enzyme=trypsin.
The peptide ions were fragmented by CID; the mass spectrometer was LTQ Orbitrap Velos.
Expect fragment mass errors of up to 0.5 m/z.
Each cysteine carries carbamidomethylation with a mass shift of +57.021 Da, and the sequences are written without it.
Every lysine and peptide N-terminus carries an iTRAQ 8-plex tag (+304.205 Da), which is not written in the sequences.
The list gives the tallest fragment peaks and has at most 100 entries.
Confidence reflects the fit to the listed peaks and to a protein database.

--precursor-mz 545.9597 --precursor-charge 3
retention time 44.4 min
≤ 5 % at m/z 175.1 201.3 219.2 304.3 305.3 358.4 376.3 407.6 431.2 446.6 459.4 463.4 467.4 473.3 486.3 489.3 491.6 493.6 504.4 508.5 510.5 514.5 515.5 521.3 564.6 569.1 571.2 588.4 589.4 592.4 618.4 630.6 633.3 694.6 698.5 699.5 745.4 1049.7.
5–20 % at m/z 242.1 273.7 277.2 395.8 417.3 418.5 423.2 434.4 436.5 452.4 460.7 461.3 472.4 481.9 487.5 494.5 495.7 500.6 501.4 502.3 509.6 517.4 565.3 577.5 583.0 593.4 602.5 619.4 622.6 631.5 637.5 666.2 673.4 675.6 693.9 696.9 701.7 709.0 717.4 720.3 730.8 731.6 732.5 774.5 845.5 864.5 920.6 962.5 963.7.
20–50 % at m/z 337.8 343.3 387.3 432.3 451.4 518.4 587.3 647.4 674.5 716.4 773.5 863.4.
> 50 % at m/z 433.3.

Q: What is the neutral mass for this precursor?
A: By the relation M = (m/z − 1.00728) × 3, M is 1634.857 Da.

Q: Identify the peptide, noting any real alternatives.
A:
#1 QIQVFEDEPAR | 99%

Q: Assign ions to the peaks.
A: y1 175.1, b3 2+ 337.8, y3 343.3, b4 2+ 387.3, y7 2+ 432.3, b1 433.3, b1 iso1 434.4, b5 2+ 460.7, y4 472.4, y4 iso1 473.3, y8 2+ 481.9, a2 518.4, b7 2+ 583.0, y5 587.3, y5 iso1 588.4, y10 2+ 602.5, b8 2+ 647.4, b3 674.5, b3 iso1 675.6, y6 716.4, y6 iso1 717.4, b10 2+ 731.6, b4 773.5, b4 iso1 774.5, y7 863.4, y7 iso1 864.5, b5 920.6, y8 962.5, y8 iso1 963.7, b6 1049.7

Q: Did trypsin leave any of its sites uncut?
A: No site was missed.

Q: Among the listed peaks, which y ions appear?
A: y1, y3, y4, y5, y6, y7, y8 and y10.

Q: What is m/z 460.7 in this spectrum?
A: m/z 460.7 is b5 2+: the first 5 residues (QIQVF), charge 2+.